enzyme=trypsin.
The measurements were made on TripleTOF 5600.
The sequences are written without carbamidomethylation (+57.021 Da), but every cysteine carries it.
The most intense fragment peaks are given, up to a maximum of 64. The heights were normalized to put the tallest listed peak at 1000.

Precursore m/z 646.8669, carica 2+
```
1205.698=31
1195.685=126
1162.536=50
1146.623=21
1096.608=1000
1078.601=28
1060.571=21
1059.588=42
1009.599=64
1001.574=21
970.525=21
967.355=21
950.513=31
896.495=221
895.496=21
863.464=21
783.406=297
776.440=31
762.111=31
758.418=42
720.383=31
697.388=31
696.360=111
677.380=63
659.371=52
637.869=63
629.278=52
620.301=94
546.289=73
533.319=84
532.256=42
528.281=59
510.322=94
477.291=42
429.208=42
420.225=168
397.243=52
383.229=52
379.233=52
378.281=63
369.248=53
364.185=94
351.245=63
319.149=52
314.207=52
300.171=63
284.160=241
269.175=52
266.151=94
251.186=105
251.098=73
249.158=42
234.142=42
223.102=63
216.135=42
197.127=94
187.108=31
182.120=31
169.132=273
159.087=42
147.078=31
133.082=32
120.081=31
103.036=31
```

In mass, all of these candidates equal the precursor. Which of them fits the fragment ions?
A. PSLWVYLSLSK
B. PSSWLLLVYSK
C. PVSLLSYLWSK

C, sequence PVSLLSYLWSK.

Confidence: very strong
Peak identities: 234.142 y2+ | 420.225 y3+ | 533.319 y4+ | 696.360 y5+ | 783.406 y6+ | 896.495 y7+ | 1096.608 y9+ | 1195.685 y10+ | 197.127 b2+ | 284.160 b3+ | 397.243 b4+ | 510.322 b5+ | 1059.588 b9+ | 1146.623 b10+ | 216.135 y2-H2O+ | 1078.601 y9-H2O+ | 266.151 b3-H2O+ | 379.233 b4-H2O+ | 169.132 a2+ | 369.248 a4+ | 637.869 precursor-H2O++ | 187.108 int(VS) | 300.171 int(LW) | 314.207 int(SLL) | 364.185 int(LSY)